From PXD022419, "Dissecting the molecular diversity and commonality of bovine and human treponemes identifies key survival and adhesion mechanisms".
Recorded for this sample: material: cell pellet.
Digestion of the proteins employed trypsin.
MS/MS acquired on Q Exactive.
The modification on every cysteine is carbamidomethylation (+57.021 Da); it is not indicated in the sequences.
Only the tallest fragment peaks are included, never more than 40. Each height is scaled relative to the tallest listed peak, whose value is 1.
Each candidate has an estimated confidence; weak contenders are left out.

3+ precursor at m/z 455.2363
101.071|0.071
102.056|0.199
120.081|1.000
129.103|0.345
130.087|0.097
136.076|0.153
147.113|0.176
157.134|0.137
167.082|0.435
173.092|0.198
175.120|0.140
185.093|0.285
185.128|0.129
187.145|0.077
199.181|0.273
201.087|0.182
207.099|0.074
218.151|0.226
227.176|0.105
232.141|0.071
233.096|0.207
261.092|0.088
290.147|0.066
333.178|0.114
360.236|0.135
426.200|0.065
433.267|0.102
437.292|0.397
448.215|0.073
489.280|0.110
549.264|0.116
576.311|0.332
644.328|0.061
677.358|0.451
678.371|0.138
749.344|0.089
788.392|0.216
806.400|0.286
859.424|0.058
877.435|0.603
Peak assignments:
  102.056 a(1)
  129.103 y(1)-H2O
  130.087 y(1)-NH3
  147.113 y(1)
  233.096 a(2)
  261.092 b(2)
  360.236 y(3)
  489.280 y(4)
  576.311 y(5)
  677.358 y(6)
  788.392 b(7)
  806.400 y(7)
  859.424 y(8)-H2O
  877.435 y(8)
Assignment: EMIIAETSEGRK
P(correct): 99%
Formula: C56H98N16O21S
Precursor mass error: +4.2 ppm
Explained intensity: 41%
From protein: Pyruvate, phosphate dikinase (ppdK, A0A0B7GVS2)
Protein positions: 595-606
Neutral mass: 1362.687 Da
Order taken from the database: E1-M2, G10-R11